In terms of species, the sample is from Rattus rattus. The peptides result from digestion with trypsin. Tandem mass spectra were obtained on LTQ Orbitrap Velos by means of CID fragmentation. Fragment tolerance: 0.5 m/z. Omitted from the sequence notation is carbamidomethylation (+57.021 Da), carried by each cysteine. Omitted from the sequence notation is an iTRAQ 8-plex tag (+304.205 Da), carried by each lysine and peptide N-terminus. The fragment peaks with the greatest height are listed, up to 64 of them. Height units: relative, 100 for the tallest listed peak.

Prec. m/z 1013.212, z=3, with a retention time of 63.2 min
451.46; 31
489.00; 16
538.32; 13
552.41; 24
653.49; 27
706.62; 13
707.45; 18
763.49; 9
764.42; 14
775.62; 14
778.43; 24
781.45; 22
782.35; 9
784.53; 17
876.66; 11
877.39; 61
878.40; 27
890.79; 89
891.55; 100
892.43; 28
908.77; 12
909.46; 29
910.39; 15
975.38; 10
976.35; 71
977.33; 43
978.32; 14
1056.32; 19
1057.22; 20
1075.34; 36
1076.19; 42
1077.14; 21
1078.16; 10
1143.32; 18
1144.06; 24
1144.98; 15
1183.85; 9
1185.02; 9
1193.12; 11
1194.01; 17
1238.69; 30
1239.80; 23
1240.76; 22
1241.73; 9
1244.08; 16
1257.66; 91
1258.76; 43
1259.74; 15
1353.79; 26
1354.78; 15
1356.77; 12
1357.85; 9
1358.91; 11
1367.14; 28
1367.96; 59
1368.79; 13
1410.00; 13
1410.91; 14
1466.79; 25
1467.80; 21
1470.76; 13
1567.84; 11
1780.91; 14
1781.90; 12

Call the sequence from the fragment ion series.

The precursor m/z of 1013.212 at charge 3+ translates to a neutral mass of 3036.614 Da.

Starting from water plus a proton (19.018), the y series reads from the C-terminus:
y1 451.46: +432.44 = K(+304.21)
y2 552.41: +100.95 = T
y3 653.49: +101.08 = T
y4 781.45: +127.96 = Q
y5 909.46: +128.01 = Q
y? 1257.66: +348.20 = a gap, not read here
y? 1356.77: +99.11 = V
y? 1470.76: +113.99 = N
Last y ion to MH+: 1566.86 = a gap, not read here

The b series goes from the N-terminus, and its starting value is a proton (1.007):
b? 707.45: +706.44 = a gap, not read here
b? 778.43: +70.98 = A
b? 877.39: +98.96 = V
b? 976.35: +98.96 = V
b? 1075.34: +98.99 = V
b? 1238.69: +163.35 = Y
b? 1353.79: +115.10 = D
b? 1466.79: +113.00 = L/I
b? 1567.84: +101.05 = T
b? 1780.91: +213.07 = perhaps G + R, or N + V (order unknown)

Combined: {706.44}AVVVYDLTNV{348.20}QQTTK. These steps give only the mass of each gap. Mass does not tell L from I, so L stands for either.

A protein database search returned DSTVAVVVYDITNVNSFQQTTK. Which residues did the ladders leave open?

- (itraq8)-DSTV: calculated 706.380, observed 706.44
- NSF: calculated 348.143, observed 348.20
Calculated mass 3036.623 Da; observed 3036.614 Da.

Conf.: firm
Identified fragments: y8 at 1257.66 | b14(2+) at 890.79 | b7 at 976.35 | b6 at 877.39 | b7+i at 977.33 | y8+i at 1258.76 | b8 at 1075.34 | y1 at 451.46 | b9 at 1238.69 | y5 at 909.46 | y3 at 653.49 | b6+i at 878.40 | b10 at 1353.79 | b11 at 1466.79 | b5 at 778.43 | y2 at 552.41 | b9+i at 1239.80 | y4 at 781.45 | b11+i at 1467.80 | b17-H2O(2+) or y6 at 1056.32 | b4 at 707.45 | b12(2+) at 784.53 | b20(2+) at 1244.08 | b10+i at 1354.78 | y5+i at 910.39 | b14 at 1780.91 | b12-H2O(2+) at 775.62 | y4-NH3 at 764.42 | y10 at 1470.76 | b14+i at 1781.90 | y9 at 1356.77 | b19(2+) at 1193.12 | b12 at 1567.84 | y4-H2O at 763.49 | y4+i at 782.35 | y9+i at 1357.85